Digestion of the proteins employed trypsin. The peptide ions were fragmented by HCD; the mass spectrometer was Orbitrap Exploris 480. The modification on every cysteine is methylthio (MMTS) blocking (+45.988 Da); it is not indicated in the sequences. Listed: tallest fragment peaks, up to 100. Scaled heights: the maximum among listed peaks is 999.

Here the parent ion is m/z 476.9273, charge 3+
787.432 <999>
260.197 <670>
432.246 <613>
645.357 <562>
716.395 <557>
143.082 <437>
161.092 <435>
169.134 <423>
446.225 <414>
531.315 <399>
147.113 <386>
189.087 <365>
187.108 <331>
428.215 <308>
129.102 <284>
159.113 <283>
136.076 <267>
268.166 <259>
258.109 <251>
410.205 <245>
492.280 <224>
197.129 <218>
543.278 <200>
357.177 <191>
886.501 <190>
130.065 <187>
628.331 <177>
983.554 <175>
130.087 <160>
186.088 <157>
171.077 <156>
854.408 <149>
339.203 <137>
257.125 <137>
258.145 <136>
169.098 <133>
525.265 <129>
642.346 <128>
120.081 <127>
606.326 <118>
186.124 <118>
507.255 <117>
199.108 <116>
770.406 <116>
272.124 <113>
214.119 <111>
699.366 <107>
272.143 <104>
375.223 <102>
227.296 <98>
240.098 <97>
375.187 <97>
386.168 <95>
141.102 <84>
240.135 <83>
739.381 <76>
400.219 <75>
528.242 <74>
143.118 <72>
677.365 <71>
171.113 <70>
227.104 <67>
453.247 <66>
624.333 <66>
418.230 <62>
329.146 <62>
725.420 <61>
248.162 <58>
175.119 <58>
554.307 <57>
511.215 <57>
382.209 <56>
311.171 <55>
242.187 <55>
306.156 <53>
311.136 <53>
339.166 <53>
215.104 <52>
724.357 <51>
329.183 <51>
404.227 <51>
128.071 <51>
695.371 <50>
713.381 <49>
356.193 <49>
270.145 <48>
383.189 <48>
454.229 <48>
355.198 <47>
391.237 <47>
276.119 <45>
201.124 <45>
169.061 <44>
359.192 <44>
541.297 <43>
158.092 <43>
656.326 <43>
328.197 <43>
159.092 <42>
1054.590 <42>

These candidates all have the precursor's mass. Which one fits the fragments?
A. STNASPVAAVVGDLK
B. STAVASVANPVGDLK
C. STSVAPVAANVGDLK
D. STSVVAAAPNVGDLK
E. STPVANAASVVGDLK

C, sequence STSVAPVAANVGDLK. Compare the matched b and y ions: 6 for A, 7 for B, 19 for C, 10 for D and 6 for E.

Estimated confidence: 99%
Annotation: y1-H2O+ at 129.102, y1-NH3+ at 130.087, AP-CO internal at 141.102, AA internal at 143.082, VA-CO internal at 143.118, y1+ at 147.113, AN-CO internal at 158.092, SV-CO internal at 159.113, a2+ at 161.092, AP internal at 169.098, PV-CO internal at 169.134, b2-H2O+ at 171.077, VA internal at 171.113, AN internal at 186.088, NV-CO internal at 186.124, SV internal at 187.108, b2+ at 189.087, PV internal at 197.129, NV internal at 214.119, SVA-H2O internal at 240.135, y2-H2O+ at 242.187, AAN internal at 257.125, b3-H2O+ at 258.109, SVA internal at 258.145, y2+ at 260.197, VAP internal at 268.166, VGD internal at 272.124, b3+ at 276.119, APVA internal at 339.203, SVAP internal at 355.198, VAAN internal at 356.193, b4-H2O+ at 357.177, TSVA internal at 359.192, b4+ at 375.187, y3+ at 375.223, NVGD internal at 386.168, a5+ at 418.230, b5-H2O+ at 428.215, y4+ at 432.246, b5+ at 446.225, PVAAN internal at 453.247, y10++ at 492.280, b6-H2O+ at 525.265, y5+ at 531.315, b6+ at 543.278, b7-H2O+ at 624.333, y6-NH3+ at 628.331, b7+ at 642.346, y6+ at 645.357, b8-H2O+ at 695.371, y7-NH3+ at 699.366, b8+ at 713.381, y7+ at 716.395, y8-NH3+ at 770.406, y8+ at 787.432, y9+ at 886.501, y10+ at 983.554, y11+ at 1054.590